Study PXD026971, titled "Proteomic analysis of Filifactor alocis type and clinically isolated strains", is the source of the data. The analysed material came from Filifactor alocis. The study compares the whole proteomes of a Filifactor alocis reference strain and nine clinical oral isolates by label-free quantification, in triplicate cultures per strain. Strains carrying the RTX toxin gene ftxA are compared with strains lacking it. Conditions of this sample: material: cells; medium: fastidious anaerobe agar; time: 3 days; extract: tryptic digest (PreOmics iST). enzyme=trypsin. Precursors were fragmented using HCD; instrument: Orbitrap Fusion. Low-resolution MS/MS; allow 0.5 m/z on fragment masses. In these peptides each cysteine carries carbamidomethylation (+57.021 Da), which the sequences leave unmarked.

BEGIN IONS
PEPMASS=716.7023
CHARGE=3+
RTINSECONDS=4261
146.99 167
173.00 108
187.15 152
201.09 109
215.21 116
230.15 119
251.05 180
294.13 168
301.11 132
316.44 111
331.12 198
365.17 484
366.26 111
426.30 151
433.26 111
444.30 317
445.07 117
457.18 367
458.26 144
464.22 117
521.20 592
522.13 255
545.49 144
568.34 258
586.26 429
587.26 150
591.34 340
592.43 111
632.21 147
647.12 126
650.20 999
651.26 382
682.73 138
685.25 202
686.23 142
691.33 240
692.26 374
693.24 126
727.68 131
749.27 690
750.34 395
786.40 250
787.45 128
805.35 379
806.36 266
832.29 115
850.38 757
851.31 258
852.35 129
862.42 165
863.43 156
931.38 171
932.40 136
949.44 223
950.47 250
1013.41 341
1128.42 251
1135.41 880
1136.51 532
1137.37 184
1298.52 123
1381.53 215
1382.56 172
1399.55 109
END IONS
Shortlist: {"KTTIFTLGSADYTVEGVAM[Oxidation]K": 0.99}
PTMs: oxidation on M19
Intensity explained: 68%
Protein match: Copper amine oxidase domain protein (HMPREF0389_01225, D6GSY8)
Location: 581-600
Protein's organism: Filifactor alocis
Order not shown by the fragments: K1-T2
Labelled peaks: 146.99: y1; 294.13: y2; 365.17: y3; 464.22: y4; 521.20: y5; 650.20: y6; 749.27: y7; 850.38: y8; 1013.41: y9; 1128.42: y10; 230.15: b2; 331.12: b3; 444.30: b4; 591.34: b5; 692.26: b6; 805.35: b7; 862.42: b8; 949.44: b9; 1135.41: b11; 568.34: b11^2+; 1298.52: b12; 1399.55: b13; 632.21: y6-18; 832.29: y8-18; 931.38: b9-18; 691.33: b13-18^2+; 366.26: y3 13C; 522.13: y5 13C; 592.43: b5 13C; 651.26: y6 13C; 693.24: b6 13C; 750.34: y7 13C; 851.31: y8 13C; 1136.51: b11 13C